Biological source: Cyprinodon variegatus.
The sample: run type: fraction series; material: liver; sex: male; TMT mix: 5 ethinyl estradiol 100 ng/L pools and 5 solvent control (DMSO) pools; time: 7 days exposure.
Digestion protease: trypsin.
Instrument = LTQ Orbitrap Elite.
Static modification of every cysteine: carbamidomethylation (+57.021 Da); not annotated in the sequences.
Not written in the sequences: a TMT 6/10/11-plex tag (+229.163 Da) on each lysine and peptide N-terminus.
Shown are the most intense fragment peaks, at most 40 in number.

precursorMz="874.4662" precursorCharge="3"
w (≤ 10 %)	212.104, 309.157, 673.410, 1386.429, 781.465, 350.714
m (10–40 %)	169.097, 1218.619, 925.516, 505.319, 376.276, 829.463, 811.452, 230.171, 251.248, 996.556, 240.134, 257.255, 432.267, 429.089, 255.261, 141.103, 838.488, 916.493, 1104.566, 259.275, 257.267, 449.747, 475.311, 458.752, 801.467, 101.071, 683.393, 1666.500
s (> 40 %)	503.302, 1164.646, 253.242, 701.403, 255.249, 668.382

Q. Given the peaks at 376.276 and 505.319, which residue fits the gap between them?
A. The distance between the peaks is 129.043, which fits the residue mass of glutamate (E), 129.043.

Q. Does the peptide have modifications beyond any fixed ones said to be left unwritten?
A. No, nothing to report.

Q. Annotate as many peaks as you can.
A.
376.276 y1 +K
505.319 y2 +E
668.382 y3 +Y
781.465 y4 +L
838.488 y5 +G
925.516 y6 +S
996.556 y7 +A
1164.646 y9 +PA
432.267 b2 +TT
503.302 b3 +A
701.403 b5 +PT
829.463 b6 +Q
916.493 b7 +S
1104.566 b9 +ST
1218.619 b10 +N
683.393 b5-18
811.452 b6-18
475.311 a3
673.410 a5
801.467 a6
141.103 int AP-28
169.097 int AP
212.104 int NP
240.134 int PAA
101.071 Imm-Q
230.171 whole tag

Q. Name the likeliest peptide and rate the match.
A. TTAPTQSSTNPAAPAASGLYEK
Confidence: firm

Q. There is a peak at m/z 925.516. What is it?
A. Peak m/z 925.516 -> y6: the last 6 residues (SGLYEK), charge 1+.

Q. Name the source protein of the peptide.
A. Bifunctional glutamate/proline--tRNA ligase (A0A3Q2GC26), residues 856 to 877.